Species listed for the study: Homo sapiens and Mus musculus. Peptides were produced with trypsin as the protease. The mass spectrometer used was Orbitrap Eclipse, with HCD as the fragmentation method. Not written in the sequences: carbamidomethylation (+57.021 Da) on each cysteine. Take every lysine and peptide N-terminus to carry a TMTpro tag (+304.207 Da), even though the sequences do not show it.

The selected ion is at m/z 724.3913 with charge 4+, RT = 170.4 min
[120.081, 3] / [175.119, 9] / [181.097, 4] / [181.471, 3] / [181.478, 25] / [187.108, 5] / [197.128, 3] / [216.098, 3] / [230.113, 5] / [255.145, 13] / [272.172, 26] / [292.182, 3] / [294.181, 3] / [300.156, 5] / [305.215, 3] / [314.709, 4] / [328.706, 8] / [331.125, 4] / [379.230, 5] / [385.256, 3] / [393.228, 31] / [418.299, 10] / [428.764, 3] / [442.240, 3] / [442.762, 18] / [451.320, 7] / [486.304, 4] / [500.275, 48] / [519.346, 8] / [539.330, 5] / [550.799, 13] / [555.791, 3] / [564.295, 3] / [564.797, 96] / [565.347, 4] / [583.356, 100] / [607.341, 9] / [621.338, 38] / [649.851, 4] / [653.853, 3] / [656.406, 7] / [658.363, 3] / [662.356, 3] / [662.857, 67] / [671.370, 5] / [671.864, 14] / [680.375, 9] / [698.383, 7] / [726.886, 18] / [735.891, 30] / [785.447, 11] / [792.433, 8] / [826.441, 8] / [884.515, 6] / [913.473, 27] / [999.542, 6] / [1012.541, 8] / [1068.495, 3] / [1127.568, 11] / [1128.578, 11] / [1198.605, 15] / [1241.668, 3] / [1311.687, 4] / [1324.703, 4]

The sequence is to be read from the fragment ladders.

The precursor, m/z 724.3913 with charge state 4+, has neutral mass 2893.536 Da.

Reading from the C-terminal end, the y series starts at water plus a proton (19.018):
y1 175.119: +156.101 = R
y2 272.172: +97.053 = P
y3 385.256: +113.084 = L/I
y4 486.304: +101.048 = T
y5 583.356: +97.052 = P
y6 698.383: +115.027 = D
y7 826.441: +128.058 = Q
y8 913.473: +87.032 = S
y9 1012.541: +99.068 = V
y10 1127.568: +115.027 = D
y11 1198.605: +71.037 = A
y12 1311.687: +113.082 = L/I
The last y ion falls 1582.86 short of MH+, which corresponds to a gap of unknown composition

b series, reading in from the N-terminus, initial value a proton (1.007):
b1 418.299: +417.292 = L/I with the terminal +304.21
b2 519.346: +101.047 = T
b3 656.406: +137.060 = H
b4 785.447: +129.041 = E
b5 884.515: +99.068 = V
b6 999.542: +115.027 = D
b7 1128.578: +129.036 = E
b8 1241.668: +113.090 = L/I

The complement of y 1311.687 lies 342.20 from b 1241.668: a gap, perhaps R + W

Putting the steps together: LTHEVDEL[gap 342.20]LADVSQDPTLPR. This is not a full sequence. L stands for leucine or isoleucine, which have the same mass.

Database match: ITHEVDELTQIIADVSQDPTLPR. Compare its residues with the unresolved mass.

The gap of 342.20 is TQI, calculated 342.190.
Peptide mass: 2893.536 Da (calculated).

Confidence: 0.99
Peak identities: y1 = 175.119 | int. VS = 187.108 | int. SQ = 216.098 | int. TQ = 230.113 | y2-NH3 = 255.145 | y2 = 272.172 | y5(2+) = 292.182 | int. IAD = 300.156 | whole tag = 305.215 | b3(2+) = 328.706 | int. SQD = 331.125 | y3 = 385.256 | b4(2+) = 393.228 | b1 = 418.299 | b5(2+) = 442.762 | y4 = 486.304 | b6(2+) = 500.275 | b2 = 519.346 | b7-H2O(2+) = 555.791 | b7(2+) = 564.797 | y5-H2O = 565.347 | y5 = 583.356 | b8(2+) = 621.338 | b3 = 656.406 | b9-H2O(2+) = 662.857 | b9(2+) = 671.864 | y6-H2O = 680.375 | y6 = 698.383 | b10-H2O(2+) = 726.886 | b10(2+) = 735.891 | b4 = 785.447 | b11(2+) = 792.433 | y7 = 826.441 | b5 = 884.515 | y8 = 913.473 | b6 = 999.542 | y9 = 1012.541 | y10 = 1127.568 | b7 = 1128.578 | y11 = 1198.605 | b8 = 1241.668 | y12 = 1311.687 | b9-H2O = 1324.703